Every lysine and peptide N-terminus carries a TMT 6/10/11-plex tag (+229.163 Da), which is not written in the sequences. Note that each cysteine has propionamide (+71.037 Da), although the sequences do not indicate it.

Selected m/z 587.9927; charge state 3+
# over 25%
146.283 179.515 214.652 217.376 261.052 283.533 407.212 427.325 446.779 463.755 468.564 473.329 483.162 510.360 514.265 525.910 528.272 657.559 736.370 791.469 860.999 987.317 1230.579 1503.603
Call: SMHLDIEYAPK (90%)
Mods: only the fixed ones; Chemical formula: C74[13C]8H130N16[15N]2O22S; Theoretical neutral mass: 1760.9537 Da; Precursor mass error: +1.5 ppm; Share of listed intensity explained: 30%; Backbone bonds with an ion: 4 of 10; From protein: Neural cell adhesion molecule 2 (Ncam2, O35136); Residues: 392-402; Taxon: Mus musculus; Precursor neutral mass: 1760.956 Da
Marked peaks: 473.329 is y2 | 407.212 is b5++ | 463.755 is b6++ | 528.272 is b7++

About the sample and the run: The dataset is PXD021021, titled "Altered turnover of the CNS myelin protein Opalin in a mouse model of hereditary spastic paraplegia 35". The sample comes from Mus musculus. The study asks how loss of fatty acid 2-hydroxylase (FA2H), the cause of spastic paraplegia 35, changes the protein make-up of central nervous system myelin. Brain myelin from wild-type and FA2H knockout mice aged 6, 13 and 17 months was compared by TMT-labelled quantitative proteomics. Recorded for this sample: material: brain myelin; mixed conditions: wild type and FA2H knockout at 6, 13 and 17 months. Digestion protease: trypsin. The spectra were recorded on LTQ Orbitrap Velos. Fragment peaks have been charge-reduced to 1+ wherever their charge could be determined.